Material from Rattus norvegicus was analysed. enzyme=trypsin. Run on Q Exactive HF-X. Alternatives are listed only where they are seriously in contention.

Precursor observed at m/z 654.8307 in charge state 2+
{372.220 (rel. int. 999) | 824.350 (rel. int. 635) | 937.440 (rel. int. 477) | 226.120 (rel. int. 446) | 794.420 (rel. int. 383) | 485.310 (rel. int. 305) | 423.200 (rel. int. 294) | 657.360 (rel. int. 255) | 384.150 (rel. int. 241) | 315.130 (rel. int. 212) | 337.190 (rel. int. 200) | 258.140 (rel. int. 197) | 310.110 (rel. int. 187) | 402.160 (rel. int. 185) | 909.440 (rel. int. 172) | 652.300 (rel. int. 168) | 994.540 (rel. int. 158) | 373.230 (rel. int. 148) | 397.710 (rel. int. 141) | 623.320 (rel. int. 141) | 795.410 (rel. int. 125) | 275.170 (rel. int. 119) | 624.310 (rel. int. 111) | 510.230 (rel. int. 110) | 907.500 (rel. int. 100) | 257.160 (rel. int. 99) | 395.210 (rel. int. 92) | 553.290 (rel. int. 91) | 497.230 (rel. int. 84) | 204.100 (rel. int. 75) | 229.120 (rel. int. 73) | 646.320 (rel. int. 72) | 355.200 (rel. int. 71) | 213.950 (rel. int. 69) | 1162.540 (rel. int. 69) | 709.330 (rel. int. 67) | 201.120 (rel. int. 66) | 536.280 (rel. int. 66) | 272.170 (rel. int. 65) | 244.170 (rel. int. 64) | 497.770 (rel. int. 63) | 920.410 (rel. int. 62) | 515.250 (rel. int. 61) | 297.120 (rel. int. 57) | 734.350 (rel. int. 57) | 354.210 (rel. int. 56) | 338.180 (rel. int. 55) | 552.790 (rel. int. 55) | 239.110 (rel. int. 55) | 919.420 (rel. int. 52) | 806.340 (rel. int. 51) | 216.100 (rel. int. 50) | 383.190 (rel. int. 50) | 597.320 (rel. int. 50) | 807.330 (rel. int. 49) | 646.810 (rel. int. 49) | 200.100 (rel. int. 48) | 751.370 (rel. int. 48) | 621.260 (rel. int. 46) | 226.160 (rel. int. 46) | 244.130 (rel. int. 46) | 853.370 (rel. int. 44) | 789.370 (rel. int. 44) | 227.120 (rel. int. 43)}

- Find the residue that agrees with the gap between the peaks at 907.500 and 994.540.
  The residue matching the gap of 87.040 is serine (S), residue mass 87.032.

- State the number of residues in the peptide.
  Its length is 12 residues.

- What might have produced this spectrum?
  * DAQSLHGDIPQK	very strong, 99%

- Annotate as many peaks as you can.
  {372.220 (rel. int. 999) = y3 | 824.350 (rel. int. 635) = b8 | 937.440 (rel. int. 477) = b9 | 226.120 (rel. int. 446) = int. PQ | 794.420 (rel. int. 383) = y7 | 485.310 (rel. int. 305) = y4 | 423.200 (rel. int. 294) = int. LHGD | 657.360 (rel. int. 255) = y6 | 384.150 (rel. int. 241) = b4-H2O | 315.130 (rel. int. 212) = b3 | 337.190 (rel. int. 200) = none | 258.140 (rel. int. 197) = y2-NH3 | 310.110 (rel. int. 187) = none | 402.160 (rel. int. 185) = b4 | 909.440 (rel. int. 172) = a9 | 652.300 (rel. int. 168) = b6 | 994.540 (rel. int. 158) = y9 | 373.230 (rel. int. 148) = none | 397.710 (rel. int. 141) = y7^2 | 623.320 (rel. int. 141) = none | 795.410 (rel. int. 125) = none | 275.170 (rel. int. 119) = y2 | 624.310 (rel. int. 111) = a6 | 510.230 (rel. int. 110) = none | 907.500 (rel. int. 100) = y8 | 257.160 (rel. int. 99) = y2-H2O | 395.210 (rel. int. 92) = none | 553.290 (rel. int. 91) = y10-NH3^2 | 497.230 (rel. int. 84) = b5-H2O | 204.100 (rel. int. 75) = none | 229.120 (rel. int. 73) = int. DI | 646.320 (rel. int. 72) = precursor-NH3^2 | 355.200 (rel. int. 71) = y3-NH3 | 213.950 (rel. int. 69) = none | 1162.540 (rel. int. 69) = b11 | 709.330 (rel. int. 67) = b7 | 201.120 (rel. int. 66) = none | 536.280 (rel. int. 66) = none | 272.170 (rel. int. 65) = none | 244.170 (rel. int. 64) = none | 497.770 (rel. int. 63) = y9^2 | 920.410 (rel. int. 62) = b9-NH3 | 515.250 (rel. int. 61) = b5 | 297.120 (rel. int. 57) = b3-H2O | 734.350 (rel. int. 57) = none | 354.210 (rel. int. 56) = none | 338.180 (rel. int. 55) = int. SLH | 552.790 (rel. int. 55) = y10-H2O^2 | 239.110 (rel. int. 55) = none | 919.420 (rel. int. 52) = b9-H2O | 806.340 (rel. int. 51) = b8-H2O | 216.100 (rel. int. 50) = int. QS | 383.190 (rel. int. 50) = int. GDIP | 597.320 (rel. int. 50) = y11^2 | 807.330 (rel. int. 49) = b8-NH3 | 646.810 (rel. int. 49) = none | 200.100 (rel. int. 48) = none | 751.370 (rel. int. 48) = none | 621.260 (rel. int. 46) = none | 226.160 (rel. int. 46) = none | 244.130 (rel. int. 46) = none | 853.370 (rel. int. 44) = none | 789.370 (rel. int. 44) = none | 227.120 (rel. int. 43) = none}

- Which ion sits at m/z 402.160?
  m/z: 402.160 | Ion: b4 | Description: the first 4 residues (DAQS), charge 1+